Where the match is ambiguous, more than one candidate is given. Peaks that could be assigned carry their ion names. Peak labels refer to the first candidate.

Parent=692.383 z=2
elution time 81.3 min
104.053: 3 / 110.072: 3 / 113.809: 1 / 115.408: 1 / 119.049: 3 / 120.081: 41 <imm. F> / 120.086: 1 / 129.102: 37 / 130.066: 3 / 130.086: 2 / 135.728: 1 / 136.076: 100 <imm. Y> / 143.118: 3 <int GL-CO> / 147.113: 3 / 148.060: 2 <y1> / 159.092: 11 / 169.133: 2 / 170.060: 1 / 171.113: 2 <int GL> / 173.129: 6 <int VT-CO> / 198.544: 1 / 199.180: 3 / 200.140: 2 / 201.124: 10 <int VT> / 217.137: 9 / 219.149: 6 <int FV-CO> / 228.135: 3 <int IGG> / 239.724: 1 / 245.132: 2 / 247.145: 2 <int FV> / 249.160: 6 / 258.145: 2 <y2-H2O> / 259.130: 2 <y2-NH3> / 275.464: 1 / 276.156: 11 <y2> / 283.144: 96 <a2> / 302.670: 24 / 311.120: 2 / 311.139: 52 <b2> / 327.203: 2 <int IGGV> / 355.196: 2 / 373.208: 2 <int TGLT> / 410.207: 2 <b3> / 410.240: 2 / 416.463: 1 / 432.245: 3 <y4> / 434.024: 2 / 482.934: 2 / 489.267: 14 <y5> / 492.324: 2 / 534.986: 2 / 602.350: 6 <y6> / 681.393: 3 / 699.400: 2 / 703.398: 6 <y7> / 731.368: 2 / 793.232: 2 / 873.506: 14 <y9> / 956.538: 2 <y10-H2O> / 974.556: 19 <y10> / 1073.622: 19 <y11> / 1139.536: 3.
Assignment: YFVTGLTIGGVKE
Probability: 0.50
Other candidates: YFVTGLTLGGVKE [0.50]
I/L variants: identical fragment masses.
Neutral mass: 1382.751 Da

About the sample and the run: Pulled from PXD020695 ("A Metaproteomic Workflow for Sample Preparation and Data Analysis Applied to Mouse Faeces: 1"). Methodological study of metaproteomics on mouse faeces, assessing sample preparation (with or without low speed centrifugation to remove debris) and data analysis strategies such as metagenome-derived versus single-organism databases and one- versus two-step searches. Metaproteome results are compared with metagenome taxonomy and function. Sample conditions: organism: mouse gut metagenome; material: faeces. Enzyme used for proteolysis: trypsin. MS instrument: Q Exactive HF | fragmentation: HCD.